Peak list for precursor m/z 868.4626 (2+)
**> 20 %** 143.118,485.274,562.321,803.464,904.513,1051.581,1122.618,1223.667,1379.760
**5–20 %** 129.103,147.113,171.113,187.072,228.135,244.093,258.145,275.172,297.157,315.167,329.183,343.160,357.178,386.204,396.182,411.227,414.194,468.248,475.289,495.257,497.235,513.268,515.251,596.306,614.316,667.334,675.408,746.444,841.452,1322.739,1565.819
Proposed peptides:
1. AVGEGVTAFTGALSSIQK	0.90
Mods: none
Formula: C76H126N20O26
Monoisotopic mass: 1734.9152 Da
Intensity explained: 87%
Bond coverage: 15 of 17
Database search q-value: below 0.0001
From protein: Thioredoxin reductase (trxB, Q6LYN1)
Position in protein: 283-300
Protein's organism: Methanococcus maripaludis
Order not shown by the fragments: A1-V2, S15-I16
Labelled peaks: 147.113 is y1 | 275.172 is y2 | 475.289 is y4 | 562.321 is y5 | 675.408 is y6 | 746.444 is y7 | 803.464 is y8 | 904.513 is y9 | 1051.581 is y10 | 1122.618 is y11 | 1223.667 is y12 | 1322.739 is y13 | 1379.760 is y14 | 1565.819 is y16 | 171.113 is b2 | 228.135 is b3 | 357.178 is b4 | 513.268 is b6 | 614.316 is b7 | 129.103 is y1-H2O | 258.145 is y2-NH3 | 495.257 is b6-H2O | 596.306 is b7-H2O | 143.118 is a2 | 329.183 is a4 | 485.274 is a6 | 187.072 is internal GE | 244.093 is internal GEG | 343.160 is internal VGEG

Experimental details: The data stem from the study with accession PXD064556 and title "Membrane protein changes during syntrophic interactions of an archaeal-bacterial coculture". Species listed for the study: Nitratidesulfovibrio vulgaris str. Hildenborough and Methanococcus maripaludis S2. The sample: treatment: monoculture; material: whole cells; medium: CCMA medium, anaerobic, 37 °C; time: stationary phase. The protein sample was treated with trypsin for digestion. Peptides were fragmented with HCD and the spectra were recorded on Orbitrap Exploris 480.